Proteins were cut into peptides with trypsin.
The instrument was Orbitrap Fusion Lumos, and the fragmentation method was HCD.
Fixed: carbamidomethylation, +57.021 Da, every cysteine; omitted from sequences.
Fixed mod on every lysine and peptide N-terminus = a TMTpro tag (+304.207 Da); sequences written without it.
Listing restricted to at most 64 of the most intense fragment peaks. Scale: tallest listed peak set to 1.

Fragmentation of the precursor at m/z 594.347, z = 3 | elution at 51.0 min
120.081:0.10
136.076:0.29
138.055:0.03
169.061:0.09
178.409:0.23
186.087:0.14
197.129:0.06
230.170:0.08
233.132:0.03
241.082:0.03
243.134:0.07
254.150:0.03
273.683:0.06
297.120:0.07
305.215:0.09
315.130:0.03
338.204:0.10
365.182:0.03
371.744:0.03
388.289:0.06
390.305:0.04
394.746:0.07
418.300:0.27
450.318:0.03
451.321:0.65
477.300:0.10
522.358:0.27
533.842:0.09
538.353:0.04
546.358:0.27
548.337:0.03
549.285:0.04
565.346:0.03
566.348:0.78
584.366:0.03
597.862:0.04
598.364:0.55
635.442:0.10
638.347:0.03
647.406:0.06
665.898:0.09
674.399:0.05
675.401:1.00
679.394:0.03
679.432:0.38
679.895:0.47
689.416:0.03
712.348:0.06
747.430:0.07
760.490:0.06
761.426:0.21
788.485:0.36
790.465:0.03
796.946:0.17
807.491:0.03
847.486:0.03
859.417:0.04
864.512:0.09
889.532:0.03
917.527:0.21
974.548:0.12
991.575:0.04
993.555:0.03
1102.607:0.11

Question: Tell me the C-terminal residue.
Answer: K, lysine.

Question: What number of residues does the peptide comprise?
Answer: 10 residues long.

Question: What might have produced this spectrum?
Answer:
  IQELEGQLDK [99%]

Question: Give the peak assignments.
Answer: 675.401 = b3, 566.348 = y2, 451.321 = y1, 679.432 = y3, 788.485 = b4, 546.358 = b2, 418.300 = b1, 917.527 = b5, 186.087 = internal-GQ, 974.548 = b6, 1102.607 = b7, 305.215 = intact tag, 864.512 = y5, 297.120 = internal-EGQ-H2O, 243.134 = internal-EL, 647.406 = a3, 760.490 = a4, 390.305 = a1, 847.486 = y5-NH3, 993.555 = y6, 807.491 = y4, 889.532 = a5, 548.337 = y2-H2O, 790.465 = y4-NH3, 315.130 = internal-EGQ

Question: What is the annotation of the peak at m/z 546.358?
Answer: The ion b2 gives the peak at m/z 546.358; it corresponds to the first 2 residues (IQ), charge 1+.

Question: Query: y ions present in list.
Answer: y1, y2, y3, y4, y5 and y6.

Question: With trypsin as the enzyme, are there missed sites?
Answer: No, none.

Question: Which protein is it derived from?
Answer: Centromere protein F (CENPF, P49454), residues 20 to 29.